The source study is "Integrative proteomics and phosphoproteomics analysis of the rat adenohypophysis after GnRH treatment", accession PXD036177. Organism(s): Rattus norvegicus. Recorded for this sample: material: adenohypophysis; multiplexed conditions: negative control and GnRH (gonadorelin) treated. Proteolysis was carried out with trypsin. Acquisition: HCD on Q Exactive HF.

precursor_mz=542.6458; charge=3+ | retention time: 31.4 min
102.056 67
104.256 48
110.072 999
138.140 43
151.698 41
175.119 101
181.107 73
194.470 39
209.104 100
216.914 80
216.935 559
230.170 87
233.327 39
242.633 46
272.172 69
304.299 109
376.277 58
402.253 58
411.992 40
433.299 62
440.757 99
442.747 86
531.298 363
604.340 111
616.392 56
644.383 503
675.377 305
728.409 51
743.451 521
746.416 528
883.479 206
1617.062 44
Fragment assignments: 102.056 (imm(E)) | 110.072 (imm(H)) | 175.119 (y1) | 181.107 (int. HA-CO) | 209.104 (int. HA) | 230.170 (tag ion) | 402.253 (b2) | 440.757 (b6++) | 531.298 (b3) | 604.340 (y5) | 644.383 (b4) | 675.377 (y6) | 728.409 (y7-H2O) | 743.451 (b5) | 746.416 (y7) | 883.479 (y8)
Assignment: (tmt)-TAEIVHAATTNLR
Match probability: 99%
Modified residues: a TMT 6/10/11-plex tag on the N-terminus | Taxon: Rattus norvegicus | Precursor neutral mass: 1624.916 Da | Order not shown by the fragments: T1-A2, T9-L12